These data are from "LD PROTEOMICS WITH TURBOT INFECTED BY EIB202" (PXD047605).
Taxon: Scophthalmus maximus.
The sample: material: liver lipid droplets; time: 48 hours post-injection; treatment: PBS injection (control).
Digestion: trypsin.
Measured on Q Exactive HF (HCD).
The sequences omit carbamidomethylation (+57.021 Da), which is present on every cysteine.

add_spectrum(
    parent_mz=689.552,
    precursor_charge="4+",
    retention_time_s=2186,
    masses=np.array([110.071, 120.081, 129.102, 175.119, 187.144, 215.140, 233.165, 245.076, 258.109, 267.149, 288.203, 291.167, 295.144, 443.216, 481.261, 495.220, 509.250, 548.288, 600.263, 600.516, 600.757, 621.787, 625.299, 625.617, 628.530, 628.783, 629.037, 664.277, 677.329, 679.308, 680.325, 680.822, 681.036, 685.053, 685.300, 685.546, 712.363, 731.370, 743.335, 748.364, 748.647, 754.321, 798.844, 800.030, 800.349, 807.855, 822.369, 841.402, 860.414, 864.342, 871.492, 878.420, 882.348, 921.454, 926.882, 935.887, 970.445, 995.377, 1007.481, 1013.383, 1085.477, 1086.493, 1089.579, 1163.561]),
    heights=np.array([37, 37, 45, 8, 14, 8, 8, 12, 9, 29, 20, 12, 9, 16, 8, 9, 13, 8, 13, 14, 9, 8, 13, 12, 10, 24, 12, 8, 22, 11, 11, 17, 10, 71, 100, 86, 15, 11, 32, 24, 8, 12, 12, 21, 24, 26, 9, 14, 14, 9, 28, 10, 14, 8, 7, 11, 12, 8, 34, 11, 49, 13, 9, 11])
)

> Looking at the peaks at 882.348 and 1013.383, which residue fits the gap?
gap=131.035; residue=methionine (M); residue mass=131.040

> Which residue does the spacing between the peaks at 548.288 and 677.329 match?
The two peaks differ by 129.041; this matches glutamate (E), residue mass 129.043.

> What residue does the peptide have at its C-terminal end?
R (arginine).

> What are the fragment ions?
685.300,parent-NH3++++
685.546,parent-NH3++++ 13C
685.053,parent-H2O++++
110.071,Imm-H
743.335,y13++
807.855,y14++
748.364,y6
628.783,y21++++ 13C
677.329,y5
288.203,y2
443.216,y7++
600.516,y20++++ 13C
882.348,b7
600.263,y20++++
245.076,b2
629.037,y21++++ 13C2
754.321,y19+++
798.844,y14-H2O++
1013.383,b8
935.887,b16++
679.308,y11++
628.530,y21++++
864.342,b7-H2O
495.220,b4
258.109,EGA internal
548.288,y4
664.277,b11++
175.119,y1
995.377,b8-H2O
621.787,y10++
926.882,b16-H2O++

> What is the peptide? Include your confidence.
EDIHEEEMKEGADEIDHAEMELR, probability 99%
Probable co-eluting peptide: FFDEESYSSLR/2 at m/z 690.31, with b2 295.144, y6 712.363, y7 841.402, y8 970.445, y9 1085.477